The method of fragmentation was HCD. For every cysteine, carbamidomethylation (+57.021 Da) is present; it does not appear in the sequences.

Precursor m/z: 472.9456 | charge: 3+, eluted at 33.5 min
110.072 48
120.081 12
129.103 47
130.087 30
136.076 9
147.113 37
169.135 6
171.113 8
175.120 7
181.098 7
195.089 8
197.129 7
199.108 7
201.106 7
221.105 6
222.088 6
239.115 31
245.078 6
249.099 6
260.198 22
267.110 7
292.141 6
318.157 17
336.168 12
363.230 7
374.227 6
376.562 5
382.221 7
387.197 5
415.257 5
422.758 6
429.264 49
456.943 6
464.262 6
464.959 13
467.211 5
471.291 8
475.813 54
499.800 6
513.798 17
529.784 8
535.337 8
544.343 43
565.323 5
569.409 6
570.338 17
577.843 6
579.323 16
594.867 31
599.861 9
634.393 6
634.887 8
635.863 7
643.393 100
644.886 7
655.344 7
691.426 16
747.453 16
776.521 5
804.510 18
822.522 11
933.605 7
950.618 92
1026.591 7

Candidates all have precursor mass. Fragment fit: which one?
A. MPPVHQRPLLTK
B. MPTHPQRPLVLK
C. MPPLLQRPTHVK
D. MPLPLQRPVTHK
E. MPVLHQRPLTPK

Choice B (MPTHPQRPLVLK). The counts of b and y ions that match are 4 for A, 12 for B, 4 for C, 4 for D and 4 for E.

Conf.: 0.99
Peak annotations: 147.113 y1, 260.198 y2, 569.409 y5, 950.618 y8, 475.813 y8 2+, 544.343 y9 2+, 363.230 y9 3+, 594.867 y10 2+, 643.393 y11 2+, 429.264 y11 3+, 467.211 b4, 529.784 b9 2+, 579.323 b10 2+, 635.863 b11 2+, 129.103 y1-H2O, 130.087 y1-NH3, 634.393 y11-H2O 2+, 201.106 a2, 171.113 int PT-CO, 181.098 int PT-H2O, 199.108 int PT, 221.105 int TH-H2O, 239.115 int TH, 318.157 int PTH-H2O, 336.168 int PTH, 382.221 int PQR, 691.426 int PQRPLV, 110.072 Imm-H